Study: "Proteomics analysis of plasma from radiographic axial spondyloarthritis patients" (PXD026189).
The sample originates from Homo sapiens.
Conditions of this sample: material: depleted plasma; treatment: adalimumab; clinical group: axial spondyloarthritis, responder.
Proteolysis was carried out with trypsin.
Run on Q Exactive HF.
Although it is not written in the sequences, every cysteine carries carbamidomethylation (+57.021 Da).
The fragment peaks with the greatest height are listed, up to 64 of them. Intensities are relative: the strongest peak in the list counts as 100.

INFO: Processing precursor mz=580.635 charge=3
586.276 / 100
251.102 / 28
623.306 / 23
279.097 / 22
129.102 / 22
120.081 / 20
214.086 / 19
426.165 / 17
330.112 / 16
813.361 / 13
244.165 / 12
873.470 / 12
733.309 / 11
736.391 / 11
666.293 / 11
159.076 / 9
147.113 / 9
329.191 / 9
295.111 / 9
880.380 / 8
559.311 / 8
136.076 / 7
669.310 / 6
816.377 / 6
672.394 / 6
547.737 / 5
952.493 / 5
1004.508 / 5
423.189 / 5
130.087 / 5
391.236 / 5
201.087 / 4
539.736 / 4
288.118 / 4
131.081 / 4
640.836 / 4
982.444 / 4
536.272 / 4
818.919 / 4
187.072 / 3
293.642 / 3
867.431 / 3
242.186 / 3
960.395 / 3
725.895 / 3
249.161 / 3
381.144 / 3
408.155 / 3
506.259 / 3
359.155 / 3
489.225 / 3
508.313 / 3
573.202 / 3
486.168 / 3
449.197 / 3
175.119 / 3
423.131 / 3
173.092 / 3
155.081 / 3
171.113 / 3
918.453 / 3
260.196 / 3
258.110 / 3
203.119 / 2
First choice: IKVTTSQDMLSIM[Oxidation]EK
Certainty: 0.99
Other contenders: none close
PTMs: oxidation on M13; Molecular formula: C73H130N18O26S2; Theoretical neutral mass: 1738.8845 Da; Share of listed intensity explained: 22%; Backbone bonds with an ion: 7 of 14; Protein's organism: Homo sapiens; Observed mass: 1738.883 Da
Peak annotations:
* 129.102 = y(1)-H2O
* 130.087 = y(1)-NH3
* 147.113 = y(1)
* 242.186 = b(2)
* 423.189 = y(3)
* 536.272 = y(4)
* 559.311 = y(5)-CH4SO
* 623.306 = y(5)
* 672.394 = y(6)-CH4SO
* 736.391 = y(6)
* 867.431 = y(7)
* 873.470 = b(8)
* 918.453 = y(8)-CH4SO
* 1004.508 = b(9)
Probably co-isolated: DYFM[Oxidation]PCPGR [z=2] - y(1) 175.119, b(2) 279.097, y(3) 329.191, b(3) 426.165, y(4) 489.225, b(4) 573.202, y(5) 586.276, y(6) 733.309, y(7) 880.380